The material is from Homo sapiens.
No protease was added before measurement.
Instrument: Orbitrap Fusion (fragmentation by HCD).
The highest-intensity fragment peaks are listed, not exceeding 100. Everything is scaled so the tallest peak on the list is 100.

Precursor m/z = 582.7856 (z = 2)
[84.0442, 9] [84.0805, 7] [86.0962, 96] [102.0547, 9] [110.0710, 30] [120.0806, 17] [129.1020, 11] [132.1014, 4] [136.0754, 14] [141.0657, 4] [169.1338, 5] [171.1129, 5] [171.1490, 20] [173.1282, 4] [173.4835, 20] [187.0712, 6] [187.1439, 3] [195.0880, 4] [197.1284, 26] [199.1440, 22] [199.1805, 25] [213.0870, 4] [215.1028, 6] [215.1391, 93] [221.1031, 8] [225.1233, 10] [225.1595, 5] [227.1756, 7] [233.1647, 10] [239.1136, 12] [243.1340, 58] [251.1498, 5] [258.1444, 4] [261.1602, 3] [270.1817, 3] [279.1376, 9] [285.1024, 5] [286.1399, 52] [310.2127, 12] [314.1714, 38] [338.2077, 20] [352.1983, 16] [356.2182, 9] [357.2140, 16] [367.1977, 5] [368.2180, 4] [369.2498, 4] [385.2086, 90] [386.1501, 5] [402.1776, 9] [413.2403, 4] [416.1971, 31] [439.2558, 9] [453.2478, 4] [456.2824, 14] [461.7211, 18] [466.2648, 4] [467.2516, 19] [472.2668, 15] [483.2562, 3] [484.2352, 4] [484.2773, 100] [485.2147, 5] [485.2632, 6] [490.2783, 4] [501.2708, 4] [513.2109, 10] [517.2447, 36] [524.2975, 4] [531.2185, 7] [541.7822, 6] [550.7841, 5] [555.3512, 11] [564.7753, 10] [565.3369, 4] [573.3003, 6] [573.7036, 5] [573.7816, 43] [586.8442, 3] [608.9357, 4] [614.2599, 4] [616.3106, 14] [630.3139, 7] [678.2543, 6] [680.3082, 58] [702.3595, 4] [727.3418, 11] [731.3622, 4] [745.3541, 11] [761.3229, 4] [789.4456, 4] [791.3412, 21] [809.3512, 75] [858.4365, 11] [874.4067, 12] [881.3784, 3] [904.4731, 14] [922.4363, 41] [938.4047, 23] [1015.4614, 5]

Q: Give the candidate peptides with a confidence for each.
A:
1. ELIEYTHM[Oxidation]L, probability 99%

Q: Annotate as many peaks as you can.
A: 84.0442 is imm(E-H2O) | 86.0962 is imm(L/I) | 102.0547 is a1 | 110.0710 is imm(H) | 132.1014 is y1 | 136.0754 is imm(Y) | 199.1805 is internal-LI-CO | 215.1391 is a2 | 221.1031 is internal-TH-H2O | 225.1233 is b2-H2O | 227.1756 is internal-LI | 239.1136 is internal-TH | 243.1340 is b2 | 279.1376 is y2 | 285.1024 is internal-HM[Oxidation] | 338.2077 is b3-H2O | 352.1983 is y3-CH4SO | 356.2182 is b3 | 386.1501 is internal-THM[Oxidation] | 402.1776 is internal-YTH | 416.1971 is y3 | 453.2478 is y4-CH4SO | 461.7211 is y7(2+) | 467.2516 is b4-H2O | 485.2632 is b4 | 517.2447 is y4 | 531.2185 is internal-EYTH | 550.7841 is prec-CH4SO(2+) | 573.7816 is prec-H2O(2+) | 616.3106 is y5-CH4SO | 630.3139 is b5-H2O | 680.3082 is y5 | 731.3622 is b6-H2O | 745.3541 is y6-CH4SO | 791.3412 is y6-H2O | 809.3512 is y6 | 858.4365 is y7-CH4SO | 922.4363 is y7 | 1015.4614 is b8-H2O

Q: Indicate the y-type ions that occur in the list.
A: y1, y2, y3, y4, y5, y6 and y7.

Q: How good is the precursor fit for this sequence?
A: The deviation from the calculated m/z of 582.7839 is +2.9 ppm.

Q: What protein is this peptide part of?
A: V-type proton ATPase 116 kDa subunit a 2 (ATP6V0A2, Q9Y487), residues 124 to 132.

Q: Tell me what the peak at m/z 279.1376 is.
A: The peak at m/z 279.1376 is y2: the last 2 residues (ML), charge 1+.